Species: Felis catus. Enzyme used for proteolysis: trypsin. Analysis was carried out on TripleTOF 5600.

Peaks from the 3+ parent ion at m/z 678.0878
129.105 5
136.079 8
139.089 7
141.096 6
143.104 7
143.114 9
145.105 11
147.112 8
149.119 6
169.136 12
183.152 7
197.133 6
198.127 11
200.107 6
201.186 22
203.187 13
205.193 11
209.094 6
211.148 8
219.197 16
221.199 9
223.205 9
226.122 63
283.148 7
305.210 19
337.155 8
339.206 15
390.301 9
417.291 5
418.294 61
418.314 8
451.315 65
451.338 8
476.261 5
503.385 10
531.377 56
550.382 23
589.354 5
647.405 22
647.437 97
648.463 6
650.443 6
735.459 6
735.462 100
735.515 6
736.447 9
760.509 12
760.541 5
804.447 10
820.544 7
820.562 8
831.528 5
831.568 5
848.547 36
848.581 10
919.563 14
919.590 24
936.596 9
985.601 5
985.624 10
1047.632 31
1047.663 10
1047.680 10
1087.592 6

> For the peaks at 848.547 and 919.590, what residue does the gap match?
For a gap of 71.043, the match is alanine (A), with residue mass 71.037.

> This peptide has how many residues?
Peptide length = 13 residues.

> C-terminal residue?
Lysine (K).

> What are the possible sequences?
(itraq8)-LLFGIAQPQLPVK(itraq8)
Match confidence: very strong
Lower-ranked matches: nothing close

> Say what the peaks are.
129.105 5 ?
136.079 8 ?
139.089 7 ?
141.096 6 ?
143.104 7 ?
143.114 9 ?
145.105 11 ?
147.112 8 ?
149.119 6 ?
169.136 12 ?
183.152 7 ?
197.133 6 ?
198.127 11 ?
200.107 6 ?
201.186 22 ?
203.187 13 ?
205.193 11 ?
209.094 6 ?
211.148 8 ?
219.197 16 ?
221.199 9 ?
223.205 9 ?
226.122 63 ?
283.148 7 ?
305.210 19 tag ion
337.155 8 ?
339.206 15 ?
390.301 9 a1
417.291 5 ?
418.294 61 b1
418.314 8 ?
451.315 65 y1
451.338 8 ?
476.261 5 ?
503.385 10 a2
531.377 56 b2
550.382 23 y2
589.354 5 ?
647.405 22 ?
647.437 97 y3
648.463 6 ?
650.443 6 a3
735.459 6 ?
735.462 100 b4
735.515 6 ?
736.447 9 ?
760.509 12 y4
760.541 5 ?
804.447 10 ?
820.544 7 ?
820.562 8 ?
831.528 5 ?
831.568 5 ?
848.547 36 b5
848.581 10 ?
919.563 14 ?
919.590 24 b6
936.596 9 ?
985.601 5 ?
985.624 10 y6
1047.632 31 ?
1047.663 10 b7
1047.680 10 ?
1087.592 6 ?

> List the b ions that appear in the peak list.
b1, b2, b4, b5, b6 and b7.